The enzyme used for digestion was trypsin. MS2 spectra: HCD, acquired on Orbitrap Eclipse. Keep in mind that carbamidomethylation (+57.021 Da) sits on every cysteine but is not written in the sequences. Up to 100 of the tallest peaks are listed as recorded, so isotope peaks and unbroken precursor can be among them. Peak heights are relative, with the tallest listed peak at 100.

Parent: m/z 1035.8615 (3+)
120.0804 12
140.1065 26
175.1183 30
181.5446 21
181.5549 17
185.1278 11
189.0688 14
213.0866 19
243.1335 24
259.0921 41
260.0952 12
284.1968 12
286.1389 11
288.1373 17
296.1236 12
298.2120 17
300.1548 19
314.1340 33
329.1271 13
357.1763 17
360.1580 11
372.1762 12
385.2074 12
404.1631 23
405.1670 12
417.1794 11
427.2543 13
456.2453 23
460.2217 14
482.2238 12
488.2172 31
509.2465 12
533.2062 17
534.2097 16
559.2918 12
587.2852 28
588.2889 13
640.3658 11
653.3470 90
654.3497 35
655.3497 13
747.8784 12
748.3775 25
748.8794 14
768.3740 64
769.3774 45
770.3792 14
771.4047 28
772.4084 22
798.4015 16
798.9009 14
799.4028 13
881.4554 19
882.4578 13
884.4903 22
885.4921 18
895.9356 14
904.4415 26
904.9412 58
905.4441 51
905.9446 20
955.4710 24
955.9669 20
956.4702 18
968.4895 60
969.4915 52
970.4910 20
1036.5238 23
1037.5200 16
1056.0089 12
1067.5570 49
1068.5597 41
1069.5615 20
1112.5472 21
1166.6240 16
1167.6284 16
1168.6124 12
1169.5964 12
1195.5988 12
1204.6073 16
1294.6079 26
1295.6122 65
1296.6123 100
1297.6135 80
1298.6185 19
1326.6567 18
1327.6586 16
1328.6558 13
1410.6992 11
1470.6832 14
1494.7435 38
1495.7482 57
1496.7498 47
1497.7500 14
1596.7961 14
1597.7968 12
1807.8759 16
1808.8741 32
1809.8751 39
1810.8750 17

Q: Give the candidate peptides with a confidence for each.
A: MGVEAVIALLEATPDTPACVVSLN[+0.9840]GNHAVR 0.99

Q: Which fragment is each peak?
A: 653.3470 is y6 | 768.3740 is y7 | 968.4895 is y9 | 1495.7482 is y14 M+1 | 969.4915 is y9 M+1 | 1067.5570 is y10 | 1496.7498 is y14 M+2 | 769.3774 is y7 M+1 | 1068.5597 is y10 M+1 | 1809.8751 is y17 M+2 | 1494.7435 is y14 | 654.3497 is y6 M+1 | 314.1340 is int(TPD) | 1808.8741 is y17 M+1 | 488.2172 is b5 | 175.1183 is y1 | 587.2852 is b6 | 771.4047 is b8 | 904.4415 is y17^2 | 884.4903 is b9 | 772.4084 is b8 M+1 | 1069.5615 is y10 M+2 | 970.4910 is y9 M+2 | 300.1548 is int(VEA) | 881.4554 is y8 | 885.4921 is b9 M+1 | 1326.6567 is y12 | 357.1763 is int(GVEA) | 288.1373 is b3 | 298.2120 is int(IAL) | 1810.8750 is y17 M+3 | 1807.8759 is y17 | 1327.6586 is y12 M+1 | 1166.6240 is y11 | 1167.6284 is y11 M+1 | 798.4015 is y15^2 | 1497.7500 is y14 M+3 | 189.0688 is b2 | 798.9009 is y15^2 M+1 | 770.3792 is y7 M+2 | 460.2217 is a5 | 895.9356 is y17-17^2 | 588.2889 is b6 M+1 | 329.1271 is int(PAC) | 882.4578 is y8 M+1 | 1328.6558 is y12 M+2 | 799.4028 is y15^2 M+2 | 655.3497 is y6 M+2 | 427.2543 is int(ALLE) | 559.2918 is a6 | 747.8784 is y14^2 | 482.2238 is int(PDTPA) | 296.1236 is int(TPD-18) | 284.1968 is int(AVI) | 417.1794 is b4 | 286.1389 is int(GVE)